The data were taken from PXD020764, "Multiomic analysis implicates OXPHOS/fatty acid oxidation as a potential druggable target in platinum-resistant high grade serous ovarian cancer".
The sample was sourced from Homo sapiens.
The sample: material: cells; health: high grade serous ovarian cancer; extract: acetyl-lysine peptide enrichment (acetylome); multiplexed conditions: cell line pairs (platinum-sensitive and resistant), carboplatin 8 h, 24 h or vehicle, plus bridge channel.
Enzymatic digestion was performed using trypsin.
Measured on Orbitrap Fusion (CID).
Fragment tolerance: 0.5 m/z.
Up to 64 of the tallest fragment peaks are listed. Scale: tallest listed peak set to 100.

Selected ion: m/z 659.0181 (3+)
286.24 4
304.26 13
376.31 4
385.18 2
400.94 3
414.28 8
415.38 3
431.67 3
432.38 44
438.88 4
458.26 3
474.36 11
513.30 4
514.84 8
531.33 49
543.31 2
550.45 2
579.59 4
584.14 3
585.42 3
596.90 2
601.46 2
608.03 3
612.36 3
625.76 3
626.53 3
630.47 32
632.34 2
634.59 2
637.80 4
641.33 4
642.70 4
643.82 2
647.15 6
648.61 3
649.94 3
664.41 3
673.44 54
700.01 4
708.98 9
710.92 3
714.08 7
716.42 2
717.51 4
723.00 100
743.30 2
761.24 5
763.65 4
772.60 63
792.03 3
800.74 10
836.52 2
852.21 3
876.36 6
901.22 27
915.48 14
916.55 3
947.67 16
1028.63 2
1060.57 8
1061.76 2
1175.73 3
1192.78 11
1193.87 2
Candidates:
1. (+229.16)-VVDSMDALDK(+42.01)VVQER [0.99]
Elemental formula: C81[13C]4H144N21[15N]O29S | Calculated monoisotopic mass: 1974.0295 Da | Precursor mass error: +1.5 ppm | Share of listed intensity explained: 76% | Backbone bonds with an ion: 10 of 14 | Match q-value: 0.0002 | Protein match: Large ribosomal subunit protein uL29m (MRPL47, Q9HD33) | Position in protein: 135-149 | Residues whose order the peaks leave open: V1-D3, S4-M5, K10-V11
What each peak is: 286.24 -> y2-H2O, 304.26 -> y2, 414.28 -> y3-H2O, 432.38 -> y3, 474.36 -> b7 2+, 514.84 -> y8 2+, 531.33 -> y4, 543.31 -> b3, 550.45 -> y9 2+, 608.03 -> y10 2+, 630.47 -> y5 or b4, 673.44 -> y11 2+ or b10 2+, 723.00 -> b11 2+, 772.60 -> b12 2+, 800.74 -> y6, 836.52 -> b13 2+, 901.22 -> b14 2+, 915.48 -> y7, 916.55 -> y7 isotope, 947.67 -> b7, 1028.63 -> y8, 1060.57 -> b8, 1061.76 -> b8 isotope, 1175.73 -> b9